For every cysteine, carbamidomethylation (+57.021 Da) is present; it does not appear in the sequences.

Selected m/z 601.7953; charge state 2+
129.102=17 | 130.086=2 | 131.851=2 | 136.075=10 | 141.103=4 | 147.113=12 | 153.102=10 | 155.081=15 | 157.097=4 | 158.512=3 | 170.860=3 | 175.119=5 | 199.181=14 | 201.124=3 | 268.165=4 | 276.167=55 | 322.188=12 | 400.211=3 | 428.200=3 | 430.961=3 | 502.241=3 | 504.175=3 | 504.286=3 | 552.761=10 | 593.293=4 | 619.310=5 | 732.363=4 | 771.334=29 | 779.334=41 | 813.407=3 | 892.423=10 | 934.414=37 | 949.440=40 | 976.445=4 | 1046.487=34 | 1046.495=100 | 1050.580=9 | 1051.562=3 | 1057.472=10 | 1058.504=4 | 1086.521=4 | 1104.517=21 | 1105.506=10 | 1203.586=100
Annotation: 175.119: y1 +R; 276.167: y2 +T; 504.286: y4 +ID; 619.310: y5 +D; 779.334: y6 +C; 892.423: y7 +I; 949.440: y8 +G; 1046.495: y9 +P; 157.097: b2 +GV; 129.102: a2; 155.081: PG internal; 268.165: PGI internal; 504.175: CDID internal
Call: GVPGICDIDTR
Chance of being right: 99%
Modifications: only the fixed ones; Chemical formula: C49H83N15O18S; Calculated monoisotopic mass: 1201.5761 Da; Backbone bonds with an ion: 8 of 10; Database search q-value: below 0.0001; Source protein: Beta-galactosidase (LOC113504558, A0A7E5WQU6); Residues: 808-818; Measured neutral mass: 1201.576 Da; Order not fixed by the main ion series: G1-V2, I8-D9

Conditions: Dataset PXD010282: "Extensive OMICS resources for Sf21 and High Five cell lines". Species in the dataset: Spodoptera frugiperda and Trichoplusia ni. Recorded for this sample: strain: High Five; material: cells; extract: tryptic peptides, high pH reversed-phase prefractionated; method: MaxQuant Andromeda peak list, HCD FTMS. Protease: trypsin. The peak lists were processed by MaxQuant, which moves fragments of known charge to their 1+ m/z.